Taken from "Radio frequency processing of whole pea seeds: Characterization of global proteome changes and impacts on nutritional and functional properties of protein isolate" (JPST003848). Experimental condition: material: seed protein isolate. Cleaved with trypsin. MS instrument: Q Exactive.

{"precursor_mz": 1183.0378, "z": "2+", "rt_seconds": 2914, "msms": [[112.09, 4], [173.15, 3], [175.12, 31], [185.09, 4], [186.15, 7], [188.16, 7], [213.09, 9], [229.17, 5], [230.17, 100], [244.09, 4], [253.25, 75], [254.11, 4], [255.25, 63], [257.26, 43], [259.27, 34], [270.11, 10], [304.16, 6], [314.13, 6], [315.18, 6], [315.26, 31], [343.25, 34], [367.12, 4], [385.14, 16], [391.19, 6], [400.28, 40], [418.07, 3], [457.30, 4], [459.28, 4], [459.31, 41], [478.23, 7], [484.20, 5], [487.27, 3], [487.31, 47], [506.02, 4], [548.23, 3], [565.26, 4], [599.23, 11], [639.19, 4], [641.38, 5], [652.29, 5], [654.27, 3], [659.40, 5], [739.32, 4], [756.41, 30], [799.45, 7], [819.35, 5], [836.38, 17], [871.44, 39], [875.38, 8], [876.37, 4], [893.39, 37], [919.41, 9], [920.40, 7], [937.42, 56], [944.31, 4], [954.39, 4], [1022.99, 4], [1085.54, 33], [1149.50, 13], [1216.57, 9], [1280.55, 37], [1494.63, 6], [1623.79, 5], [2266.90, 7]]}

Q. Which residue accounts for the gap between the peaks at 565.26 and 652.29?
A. The residue matching the gap of 87.03 is serine (S), residue mass 87.03.

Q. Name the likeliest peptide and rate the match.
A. [+229.1629]-LGSPGDDVDMPDTPSSSSSER
Est. probability: 99%
Next best: n/a

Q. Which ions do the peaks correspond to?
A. 112.09 (immonium R-NH3), 175.12 (y1), 185.09 (int(SP)), 213.09 (int(PD)), 230.17 (whole tag), 270.11 (int(PGD)), 304.16 (y2), 314.13 (int(PDT)), 315.26 (a1), 343.25 (b1), 385.14 (int(PGDD)), 391.19 (y3), 400.28 (b2), 459.31 (a3), 478.23 (y4), 484.20 (int(PGDDV)), 487.31 (b3), 548.23 (y5-NH3), 565.26 (y5), 599.23 (int(PGDDVD)), 641.38 (b5), 652.29 (y6), 739.32 (y7), 756.41 (b6), 819.35 (y8-NH3), 836.38 (y8), 871.44 (b7), 919.41 (y9-H2O), 920.40 (y9-NH3), 937.42 (y9), 1085.54 (b9), 1149.50 (y11), 1216.57 (b10), 1280.55 (y12), 1494.63 (y14)